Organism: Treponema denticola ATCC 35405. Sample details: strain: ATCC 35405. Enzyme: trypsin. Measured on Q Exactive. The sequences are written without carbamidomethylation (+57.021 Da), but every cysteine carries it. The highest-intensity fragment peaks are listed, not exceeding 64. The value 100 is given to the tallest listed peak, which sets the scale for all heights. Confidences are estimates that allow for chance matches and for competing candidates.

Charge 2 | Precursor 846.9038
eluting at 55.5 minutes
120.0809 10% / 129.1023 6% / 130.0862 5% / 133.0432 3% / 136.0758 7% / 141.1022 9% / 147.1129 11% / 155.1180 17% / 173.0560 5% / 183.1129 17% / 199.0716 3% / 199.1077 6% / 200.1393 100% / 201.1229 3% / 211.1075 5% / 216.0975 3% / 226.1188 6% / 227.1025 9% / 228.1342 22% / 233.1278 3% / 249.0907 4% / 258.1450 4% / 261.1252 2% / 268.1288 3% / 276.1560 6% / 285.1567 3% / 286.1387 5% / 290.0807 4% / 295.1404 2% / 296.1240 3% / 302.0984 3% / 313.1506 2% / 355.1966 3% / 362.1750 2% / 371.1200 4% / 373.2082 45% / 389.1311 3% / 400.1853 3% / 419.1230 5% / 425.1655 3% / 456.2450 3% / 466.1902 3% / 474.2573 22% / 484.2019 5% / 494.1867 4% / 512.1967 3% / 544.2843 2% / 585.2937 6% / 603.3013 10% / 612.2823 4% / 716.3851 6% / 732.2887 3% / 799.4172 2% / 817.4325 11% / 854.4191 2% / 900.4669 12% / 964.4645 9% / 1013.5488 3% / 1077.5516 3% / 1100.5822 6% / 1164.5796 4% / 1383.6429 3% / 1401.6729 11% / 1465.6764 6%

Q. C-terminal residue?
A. It is lysine (K).

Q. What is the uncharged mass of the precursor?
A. Evaluating 2 × (m/z − 1.00728) gives 1691.793 Da.

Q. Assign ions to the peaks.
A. y1-H2O (129.1023), y1-NH3 (130.0862), y1 (147.1129), int GD (173.0560), int SI-H2O (183.1129), int TP (199.1077), a2 (200.1393), int SI (201.1229), b2-NH3 (211.1075), int PE (227.1025), b2 (228.1342), int M[+15.9949]T (249.0907), y2-H2O (258.1450), int IM[+15.9949] (261.1252), b3-NH3 (268.1288), y2 (276.1560), b3 (285.1567), int IGD (286.1387), int GDE (302.0984), y3-H2O (355.1966), int IM[+15.9949]T (362.1750), y3 (373.2082), int GDES (389.1311), b4 (400.1853), y4-H2O (456.2450), y4 (474.2573), b5-NH3 (512.1967), y5-H2O (585.2937), y5 (603.3013), y6 (716.3851), y7-H2O (799.4172), y7 (817.4325), y8-CH4SO (900.4669), y8 (964.4645), y9-CH4SO (1013.5488), y9 (1077.5516), y10-CH4SO (1100.5822), y10 (1164.5796), y13-CH4SO (1401.6729), y13 (1465.6764)

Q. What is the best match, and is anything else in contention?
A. NIGDESIM[+15.9949]TIETPEK - 99%

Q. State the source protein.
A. Flagellin (TDE_1004, Q73NZ6), residues 181 to 195.